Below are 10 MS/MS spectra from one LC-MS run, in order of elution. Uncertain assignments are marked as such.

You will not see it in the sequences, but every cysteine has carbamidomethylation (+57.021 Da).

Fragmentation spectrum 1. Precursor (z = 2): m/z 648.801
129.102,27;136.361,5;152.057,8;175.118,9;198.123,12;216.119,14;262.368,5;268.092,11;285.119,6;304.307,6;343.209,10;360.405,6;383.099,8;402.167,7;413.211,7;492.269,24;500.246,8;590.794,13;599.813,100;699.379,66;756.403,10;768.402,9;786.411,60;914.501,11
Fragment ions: y1 +R 175.118, y3 +PA 343.209, y7 699.379, y8 +S 786.411, y9 +K 914.501, b3 +SQS[Phospho] 383.099, y8-H2O 768.402, y10-H3PO4++ 492.269, b3-H3PO4 285.119, b4-H3PO4 413.211, b5-H3PO4 500.246, prec-H3PO4++ 599.813
First choice: SQS[Phospho]KSPTGTPAR
Match confidence: probable
Other candidates: S[Phospho]QSKSPTGTPAR (unlikely)
These differ only in where the modification sits.

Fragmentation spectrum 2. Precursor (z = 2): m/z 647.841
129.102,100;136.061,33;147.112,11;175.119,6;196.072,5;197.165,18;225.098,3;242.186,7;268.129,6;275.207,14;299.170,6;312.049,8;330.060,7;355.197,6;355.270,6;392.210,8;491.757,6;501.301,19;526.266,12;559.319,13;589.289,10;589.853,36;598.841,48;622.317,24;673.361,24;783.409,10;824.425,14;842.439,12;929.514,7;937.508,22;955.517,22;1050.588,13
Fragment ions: y1 +K 147.112, y2 +K 275.207, y4 +PE 501.301, b2 +KI 242.186, b3 +L 355.270, y1-H2O 129.102, y8-H3PO4 842.439, y9-H3PO4 955.517, b10-H3PO4 1050.588
First choice: KILGQSS[Phospho]PEKK
Match confidence: likely
Other candidates: KILGQS[Phospho]SPEKK (unlikely)
These differ only in where the modification sits.

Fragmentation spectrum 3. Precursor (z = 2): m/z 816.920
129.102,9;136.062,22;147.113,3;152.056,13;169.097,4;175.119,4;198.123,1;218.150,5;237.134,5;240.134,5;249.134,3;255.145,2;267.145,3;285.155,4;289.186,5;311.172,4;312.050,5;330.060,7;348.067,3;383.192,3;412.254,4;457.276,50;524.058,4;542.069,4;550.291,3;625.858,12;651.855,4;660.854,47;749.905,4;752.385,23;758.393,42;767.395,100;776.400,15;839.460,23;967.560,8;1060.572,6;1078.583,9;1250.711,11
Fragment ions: y1 +K 147.113, y2 +A 218.150, y3 +A 289.186, y5 +PA 457.276, y9 839.460, y10 +K 967.560, y13 +PSV 1250.711, y13++ 625.858, y1-H2O 129.102, b2-H2O 198.123, b3-H3PO4 285.155, b11-H3PO4 1078.583, int. PAA 240.134, int. PAAA 311.172, int. PAVD 383.192, int. PSVK 412.254
First choice: KSS[Phospho]PSVKPAVDPAAAK
Match confidence: possible
Other candidates: KS[Phospho]SPSVKPAVDPAAAK (unlikely)
These differ only in where the modification sits.

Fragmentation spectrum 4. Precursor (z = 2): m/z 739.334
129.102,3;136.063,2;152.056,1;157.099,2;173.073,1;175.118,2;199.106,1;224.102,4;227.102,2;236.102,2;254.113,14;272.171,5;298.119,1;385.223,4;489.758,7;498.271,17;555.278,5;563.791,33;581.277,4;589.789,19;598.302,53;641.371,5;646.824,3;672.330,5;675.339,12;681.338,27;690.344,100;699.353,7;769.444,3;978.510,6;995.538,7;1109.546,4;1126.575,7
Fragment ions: y1 +R 175.118, y2 +P 272.171, y6 769.444, y6++ 385.223, y8 +PE 995.538, y8++ 498.271, y9 +M 1126.575, y9++ 563.791, y8-NH3 978.510, y8-NH3++ 489.758, y9-NH3 1109.546, y9-NH3++ 555.278, y10-H3PO4++ 598.302, y11-H3PO4++ 646.824, b3-H3PO4 254.113, a2 157.099, prec-H3PO4++ 690.344, int. PE-CO 199.106, int. PE 227.102
First choice: SPS[Phospho]MPENLNRPR
Match confidence: confident
Other candidates: none found

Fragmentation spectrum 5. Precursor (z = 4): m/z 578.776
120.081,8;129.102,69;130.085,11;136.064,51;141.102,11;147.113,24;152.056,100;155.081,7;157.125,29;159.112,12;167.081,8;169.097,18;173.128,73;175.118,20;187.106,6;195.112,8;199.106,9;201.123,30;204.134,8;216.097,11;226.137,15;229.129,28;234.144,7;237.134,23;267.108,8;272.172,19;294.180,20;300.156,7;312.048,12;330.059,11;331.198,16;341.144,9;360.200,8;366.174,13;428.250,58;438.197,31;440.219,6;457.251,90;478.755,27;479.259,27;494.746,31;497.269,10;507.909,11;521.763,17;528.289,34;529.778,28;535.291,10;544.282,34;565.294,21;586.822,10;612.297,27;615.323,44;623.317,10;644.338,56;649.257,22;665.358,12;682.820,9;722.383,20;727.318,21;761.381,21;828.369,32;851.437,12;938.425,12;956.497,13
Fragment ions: y1 +K 147.113, y2 +S 234.144, y3 +P 331.198, y4 +P 428.250, y17++ 938.425, b2 +SL 201.123, b6 665.358, b7 +G 722.383, b11++ 586.822, b12++ +D 644.338, y1-H2O 129.102, y1-NH3 130.085, y5-H3PO4 497.269, y6-H3PO4 612.297, y7-H3PO4 727.318, y8-H3PO4 828.369, y13-H3PO4++ 682.820, a2 173.128, int. PQD 341.144, int. VHE 366.174, int. PPQD 438.197, int. LVHE 479.259
First choice: SLVHEVGKPPQDVTDDS[Phospho]PPSK
Match confidence: confident
Other candidates: none found

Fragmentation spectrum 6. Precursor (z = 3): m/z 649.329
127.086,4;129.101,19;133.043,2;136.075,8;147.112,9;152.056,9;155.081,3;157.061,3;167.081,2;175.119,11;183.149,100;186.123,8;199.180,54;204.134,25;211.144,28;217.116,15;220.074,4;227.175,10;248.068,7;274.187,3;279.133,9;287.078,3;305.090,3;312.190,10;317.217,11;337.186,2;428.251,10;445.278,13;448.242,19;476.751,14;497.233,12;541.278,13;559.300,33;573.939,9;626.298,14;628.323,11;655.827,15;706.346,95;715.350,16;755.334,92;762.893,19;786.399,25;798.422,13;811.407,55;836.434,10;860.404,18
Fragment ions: y1 +K 147.112, y2 +G 204.134, y3 +L 317.217, y4 +Q 445.278, y7 +PED 786.399, y14++ 755.334, y16++ +PI 860.404, y16+++ 573.939, b2 +LI 227.175, y1-H2O 129.101, y2-H2O 186.123, y4-NH3 428.251, y13-H3PO4++ 655.827, y14-H3PO4++ 706.346, y15-H3PO4++ 762.893, a2 199.180, int. IP-CO 183.149, int. IP 211.144, int. PIT 312.190
First choice: LIPITGGNARS[Phospho]PEDQLGK
Match confidence: confident
Other candidates: none found

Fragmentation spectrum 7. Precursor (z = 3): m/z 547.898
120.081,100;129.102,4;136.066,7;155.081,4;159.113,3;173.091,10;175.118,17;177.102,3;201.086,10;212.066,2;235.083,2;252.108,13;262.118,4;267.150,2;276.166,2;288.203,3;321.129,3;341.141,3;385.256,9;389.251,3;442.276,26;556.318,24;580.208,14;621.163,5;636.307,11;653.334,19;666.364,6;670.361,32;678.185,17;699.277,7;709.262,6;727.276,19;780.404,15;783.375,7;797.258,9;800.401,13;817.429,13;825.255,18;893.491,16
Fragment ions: y1 +R 175.118, y2 +L 288.203, y3 +P 385.256, y4 +G 442.276, y5 +N 556.318, y6 +N 670.361, y7 +F 817.429, b2 +HN 252.108, b5 +S[Phospho]SD 621.163, b6 +G 678.185, b7 +F 825.255, y6-NH3 653.334, y7-NH3 800.401, b2-NH3 235.083, b3-H3PO4 321.129, b6-H3PO4 580.208, b7-H3PO4 727.276, a7 797.258, int. GP 155.081, int. FN 262.118, immonium F 120.081
First choice: HNS[Phospho]SDGFFNNGPLR
Match confidence: likely
Other candidates: HNSS[Phospho]DGFFNNGPLR (unlikely)
These differ only in where the modification sits.

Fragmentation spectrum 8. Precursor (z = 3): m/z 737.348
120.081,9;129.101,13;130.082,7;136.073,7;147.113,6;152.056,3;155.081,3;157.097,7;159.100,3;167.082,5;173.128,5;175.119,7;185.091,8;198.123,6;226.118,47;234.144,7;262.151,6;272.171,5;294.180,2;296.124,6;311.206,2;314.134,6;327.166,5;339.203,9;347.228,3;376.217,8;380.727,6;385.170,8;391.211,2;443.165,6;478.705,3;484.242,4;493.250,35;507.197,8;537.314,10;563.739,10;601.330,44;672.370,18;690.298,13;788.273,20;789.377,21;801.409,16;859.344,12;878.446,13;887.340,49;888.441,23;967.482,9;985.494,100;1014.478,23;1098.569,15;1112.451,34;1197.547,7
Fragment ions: y1 +K 147.113, y3 +TQ 376.217, y5 +PQ 601.330, y6 +A 672.370, y7 +E 801.409, y8 +S 888.441, y9 +P 985.494, y9++ 493.250, y10 +I 1098.569, b5 788.273, b6 +V 887.340, b8 +PQ 1112.451, y1-H2O 129.101, y9-H2O 967.482, y9-H2O++ 484.242, b5-H3PO4 690.298, b8-H3PO4 1014.478, a6 859.344, int. PS-CO 157.097, int. PS-H2O 167.082, int. PS 185.091, int. PQ-CO 198.123, int. PQ 226.118, int. PSE-H2O 296.124, int. PSE 314.134, int. PQT 327.166, int. PQI 339.203, int. PSEA 385.170
First choice: YRS[Phospho]WDVPQIPSEAPQTQK
Match confidence: confident
Other candidates: none found

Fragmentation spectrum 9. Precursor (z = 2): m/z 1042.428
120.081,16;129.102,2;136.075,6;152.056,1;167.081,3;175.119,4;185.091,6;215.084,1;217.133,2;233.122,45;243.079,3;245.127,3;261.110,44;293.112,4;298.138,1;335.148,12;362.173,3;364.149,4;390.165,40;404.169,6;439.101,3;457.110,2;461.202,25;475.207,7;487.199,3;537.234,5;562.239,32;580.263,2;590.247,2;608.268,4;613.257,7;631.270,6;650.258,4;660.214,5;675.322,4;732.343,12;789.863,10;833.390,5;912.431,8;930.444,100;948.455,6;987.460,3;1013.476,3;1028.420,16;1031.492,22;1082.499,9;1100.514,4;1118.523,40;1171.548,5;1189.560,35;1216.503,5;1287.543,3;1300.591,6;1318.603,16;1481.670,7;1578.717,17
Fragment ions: y1 +R 175.119, y2 +C 335.148, y5 +SAS[Phospho] 660.214, y9 1028.420, y11 +ST 1216.503, y12 +A 1287.543, y3-H3PO4 404.169, y4-H3PO4 475.207, y5-H3PO4 562.239, y6-H3PO4 675.322, y7-H3PO4 732.343, y8-H3PO4 833.390, y9-H3PO4 930.444, y10-H3PO4 1031.492, y11-H3PO4 1118.523, y12-H3PO4 1189.560, y13-H3PO4 1318.603, y14-H3PO4 1481.670, y15-H3PO4 1578.717, y15-H3PO4++ 789.863, b2-H2O 243.079, b4-H2O 487.199, b5-H2O 650.258, int. FP-CO 217.133, int. FP 245.127, int. YE 293.112, int. YEA 364.149, int. PYE 390.165, int. PYEA 461.202, int. FPYE 537.234, immonium F 120.081, immonium Y 136.075
First choice: EMFPYEASTPTGISAS[Phospho]CR
Match confidence: confident
Other candidates: none found

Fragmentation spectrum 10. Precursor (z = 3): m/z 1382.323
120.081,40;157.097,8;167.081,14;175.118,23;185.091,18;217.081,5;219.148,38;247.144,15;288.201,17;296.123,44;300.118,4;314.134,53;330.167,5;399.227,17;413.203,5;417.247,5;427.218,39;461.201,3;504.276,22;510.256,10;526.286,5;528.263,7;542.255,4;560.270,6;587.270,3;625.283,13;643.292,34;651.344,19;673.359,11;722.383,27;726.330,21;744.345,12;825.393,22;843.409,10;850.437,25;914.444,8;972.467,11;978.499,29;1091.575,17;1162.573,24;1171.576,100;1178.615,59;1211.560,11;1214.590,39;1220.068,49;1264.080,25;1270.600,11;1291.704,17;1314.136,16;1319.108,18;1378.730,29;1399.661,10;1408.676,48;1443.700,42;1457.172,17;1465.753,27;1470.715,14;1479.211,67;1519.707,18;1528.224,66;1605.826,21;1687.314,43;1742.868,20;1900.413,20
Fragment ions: y1 +R 175.118, y2 +L 288.201, y3 +E 417.247, y4 +S 504.276, y5 +F 651.344, y6 +A 722.383, y7 +Q 850.437, y8 +Q 978.499, y9 +L 1091.575, y10 +S 1178.615, y11 +L 1291.704, y12 +S 1378.730, y13 +S 1465.753, y23++ 1264.080, b2 +VF 247.144, b5 +PSE 560.270, b6 +I 673.359, y15-H3PO4 1605.826, y16-H3PO4 1742.868, y22-H3PO4++ 1171.576, y22-H2O++ 1211.560, y24-H2O++ 1319.108, y27-H3PO4++ 1408.676, y29-H2O++ 1519.707, b5-H2O 542.255, b9-H2O 972.467, a2 219.148, int. PS-CO 157.097, int. PS-H2O 167.081, int. PS 185.091, int. SE 217.081, int. PSE-H2O 296.123, int. PSE 314.134, int. SEI 330.167, int. PSEI 427.218, int. FPSE 461.201, int. PSEIT 528.263, int. PSEITD 643.292, immonium F 120.081
First choice: VFPSEITDTVAASTAQSPGMNLSHS[Phospho]ASSLSLQQAFSELR
Match confidence: probable
Other candidates: none found

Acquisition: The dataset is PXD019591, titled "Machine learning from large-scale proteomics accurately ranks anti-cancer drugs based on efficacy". Origin (species): Homo sapiens. Urea lysis, trypsin digestion, Oasis HLB desalting, TiO2 phosphopeptide enrichment; LC-MS/MS on Dionex UltiMate 3000 with Q Exactive Plus, 60 min gradient, data-dependent HCD acquisition. Experimental condition: material: cancer cell line. The peptides come from proteins digested with trypsin. Acquisition was done on Q Exactive Plus.